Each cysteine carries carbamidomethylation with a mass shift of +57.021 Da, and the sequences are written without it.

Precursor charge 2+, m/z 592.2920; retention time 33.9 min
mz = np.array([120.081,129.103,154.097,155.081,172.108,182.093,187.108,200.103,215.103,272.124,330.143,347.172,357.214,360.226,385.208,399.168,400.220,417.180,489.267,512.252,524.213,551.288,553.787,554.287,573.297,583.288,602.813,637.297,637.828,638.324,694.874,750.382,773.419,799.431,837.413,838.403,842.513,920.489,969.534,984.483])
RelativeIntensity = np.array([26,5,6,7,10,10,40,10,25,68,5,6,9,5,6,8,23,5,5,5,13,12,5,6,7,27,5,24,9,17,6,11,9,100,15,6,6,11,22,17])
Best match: QAFSLIDM(ox)SR
Confidence in the match: 99%
Modified residues: oxidation on M8
Formula: C50H82N14O17S
Error: -0.7 ppm
Backbone bonds with an ion: 5 of 9
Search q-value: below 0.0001
Residues the ladder does not order: Q1-A2, D7-R10
Fragment ions: 120.081 [Imm-F], 172.108 [a2+], 182.093 [b2-H2O+], 200.103 [b2+], 330.143 [b3-NH3+], 347.172 [b3+], 417.180 [b4-NH3+], 524.213 [y4+], 573.297 [y5-CH4SO+], 583.288 [precursor-H2O++], 637.297 [y5+], 750.382 [y6+], 773.419 [y7-CH4SO+], 837.413 [y7+], 920.489 [y8-CH4SO+], 984.483 [y8+]
Likely also present: DVGLPNVEAAAK, 2+, precursor 592.32. Ions: 215.103 [b2+], 272.124 [b3+], 360.226 [y4+], 385.208 [b4+], 489.267 [y5+], 799.431 [y8+], 969.534 [y10+]

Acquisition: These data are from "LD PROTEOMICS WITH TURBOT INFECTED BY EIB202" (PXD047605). The sample comes from Scophthalmus maximus. Experimental condition: material: liver lipid droplets; time: 48 hours post-injection; treatment: PBS injection (control). Peptides were produced with trypsin as the protease. The mass spectrometer used was Q Exactive HF, with HCD as the fragmentation method.